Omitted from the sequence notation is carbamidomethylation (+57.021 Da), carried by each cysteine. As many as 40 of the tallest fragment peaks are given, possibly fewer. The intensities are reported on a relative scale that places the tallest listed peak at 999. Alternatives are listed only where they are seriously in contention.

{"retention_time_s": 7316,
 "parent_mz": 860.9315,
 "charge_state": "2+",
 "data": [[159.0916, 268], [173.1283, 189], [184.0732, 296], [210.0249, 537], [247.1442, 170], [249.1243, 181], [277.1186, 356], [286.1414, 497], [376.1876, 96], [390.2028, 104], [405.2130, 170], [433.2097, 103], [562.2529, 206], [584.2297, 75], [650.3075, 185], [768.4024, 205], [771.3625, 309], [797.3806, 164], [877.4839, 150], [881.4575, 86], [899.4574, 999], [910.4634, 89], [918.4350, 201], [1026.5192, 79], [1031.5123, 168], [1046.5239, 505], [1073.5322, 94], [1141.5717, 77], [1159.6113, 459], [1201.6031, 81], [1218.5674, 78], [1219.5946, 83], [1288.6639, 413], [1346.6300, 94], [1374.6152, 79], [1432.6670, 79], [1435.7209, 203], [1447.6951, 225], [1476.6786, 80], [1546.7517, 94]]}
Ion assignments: nothing assigned
Call: unassigned
Neutral mass: 1719.848 Da

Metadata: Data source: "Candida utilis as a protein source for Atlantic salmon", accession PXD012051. The sample comes from Salmo salar. Sample conditions: material: blood plasma. Enzyme: trypsin. Which instrument? Q Exactive.